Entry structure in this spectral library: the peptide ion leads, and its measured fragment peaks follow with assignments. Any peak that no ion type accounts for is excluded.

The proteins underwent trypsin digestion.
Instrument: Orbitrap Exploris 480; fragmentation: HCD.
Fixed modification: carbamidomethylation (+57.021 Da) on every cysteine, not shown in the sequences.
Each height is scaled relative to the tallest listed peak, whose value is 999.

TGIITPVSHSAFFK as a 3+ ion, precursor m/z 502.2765
510.269 / 999 = y9++
1019.531 / 512 = y9
560.793 / 457 = y10++
823.409 / 425 = y7
129.102 / 373 = y1-H2O
159.077 / 282 = b2
147.113 / 266 = y1
120.081 / 265 = immonium F
110.071 / 223 = immonium H
272.160 / 207 = b3
131.081 / 159 = a2
922.478 / 143 = y8
130.087 / 130 = y1-NH3
599.318 / 113 = y5
736.378 / 110 = y6
1120.578 / 92 = y10
294.182 / 87 = y2
412.207 / 81 = y7++
617.334 / 80 = y11++
461.744 / 58 = y8++
551.786 / 53 = y10-H2O++
244.166 / 50 = a3
How sure: 99%